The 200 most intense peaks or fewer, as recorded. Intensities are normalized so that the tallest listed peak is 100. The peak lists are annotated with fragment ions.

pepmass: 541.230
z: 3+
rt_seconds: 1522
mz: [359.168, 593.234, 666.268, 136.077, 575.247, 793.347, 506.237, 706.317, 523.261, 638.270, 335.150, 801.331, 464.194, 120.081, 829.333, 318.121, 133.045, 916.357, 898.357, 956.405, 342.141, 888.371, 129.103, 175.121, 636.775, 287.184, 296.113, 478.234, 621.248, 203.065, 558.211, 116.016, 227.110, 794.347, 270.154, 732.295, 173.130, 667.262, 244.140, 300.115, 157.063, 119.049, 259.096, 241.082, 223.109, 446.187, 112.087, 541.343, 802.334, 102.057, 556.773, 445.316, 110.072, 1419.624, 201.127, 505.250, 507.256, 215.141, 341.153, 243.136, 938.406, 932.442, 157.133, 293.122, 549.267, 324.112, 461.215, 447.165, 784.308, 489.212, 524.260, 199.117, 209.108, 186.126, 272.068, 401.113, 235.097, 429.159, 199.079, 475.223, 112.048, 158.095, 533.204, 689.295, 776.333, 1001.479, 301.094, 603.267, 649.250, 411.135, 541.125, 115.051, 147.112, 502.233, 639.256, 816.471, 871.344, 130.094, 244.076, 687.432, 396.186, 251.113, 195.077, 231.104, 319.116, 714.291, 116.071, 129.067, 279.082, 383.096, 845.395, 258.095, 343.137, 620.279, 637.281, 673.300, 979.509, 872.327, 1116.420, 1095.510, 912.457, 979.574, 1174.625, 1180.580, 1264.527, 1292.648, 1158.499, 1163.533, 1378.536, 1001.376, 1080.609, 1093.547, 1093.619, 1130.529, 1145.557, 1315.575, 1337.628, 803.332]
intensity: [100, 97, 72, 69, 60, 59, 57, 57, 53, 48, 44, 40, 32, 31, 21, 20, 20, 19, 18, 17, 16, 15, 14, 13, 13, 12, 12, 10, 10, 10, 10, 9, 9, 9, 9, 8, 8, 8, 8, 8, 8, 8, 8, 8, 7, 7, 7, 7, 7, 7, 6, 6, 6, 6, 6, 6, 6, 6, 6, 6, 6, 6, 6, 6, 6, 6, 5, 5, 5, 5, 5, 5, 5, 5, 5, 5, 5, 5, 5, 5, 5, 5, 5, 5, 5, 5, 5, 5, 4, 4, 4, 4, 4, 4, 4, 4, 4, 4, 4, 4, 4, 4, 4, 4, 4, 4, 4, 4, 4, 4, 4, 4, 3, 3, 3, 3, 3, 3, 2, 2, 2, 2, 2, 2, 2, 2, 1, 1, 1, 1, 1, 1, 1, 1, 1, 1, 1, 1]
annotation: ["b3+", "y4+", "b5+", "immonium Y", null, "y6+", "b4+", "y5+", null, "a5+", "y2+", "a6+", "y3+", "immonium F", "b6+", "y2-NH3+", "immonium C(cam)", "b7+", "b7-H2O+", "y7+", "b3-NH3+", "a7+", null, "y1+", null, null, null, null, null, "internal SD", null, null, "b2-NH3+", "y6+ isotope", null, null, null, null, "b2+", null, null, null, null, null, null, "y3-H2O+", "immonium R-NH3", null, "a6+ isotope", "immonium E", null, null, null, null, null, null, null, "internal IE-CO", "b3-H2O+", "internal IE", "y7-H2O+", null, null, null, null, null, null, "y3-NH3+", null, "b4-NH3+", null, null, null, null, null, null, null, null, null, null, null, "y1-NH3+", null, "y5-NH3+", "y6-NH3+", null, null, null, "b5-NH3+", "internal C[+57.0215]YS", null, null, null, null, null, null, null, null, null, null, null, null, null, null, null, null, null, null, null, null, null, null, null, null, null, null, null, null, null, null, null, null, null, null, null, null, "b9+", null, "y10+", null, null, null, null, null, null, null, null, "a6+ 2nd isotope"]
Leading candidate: RSDFC[+57.0215]YSIEEC[+57.0215]R
Posterior probability: 99%
Modified residues: carbamidomethylation on C5 and carbamidomethylation on C11; Elemental formula: C66H100N20O24S2; Share of listed intensity explained: 63%; Cleavages seen: 10 of 11; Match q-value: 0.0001; Neutral mass: 1620.668 Da

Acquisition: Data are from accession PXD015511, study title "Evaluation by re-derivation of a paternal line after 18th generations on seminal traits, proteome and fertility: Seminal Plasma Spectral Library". The sample is from Oryctolagus cuniculus. Recorded for this sample: strain: paternal line R; material: seminal plasma; extract: 1D SDS-PAGE gel slices, in-gel trypsin digest. For digestion, trypsin was used. The experiment used TripleTOF 5600 as its mass spectrometer.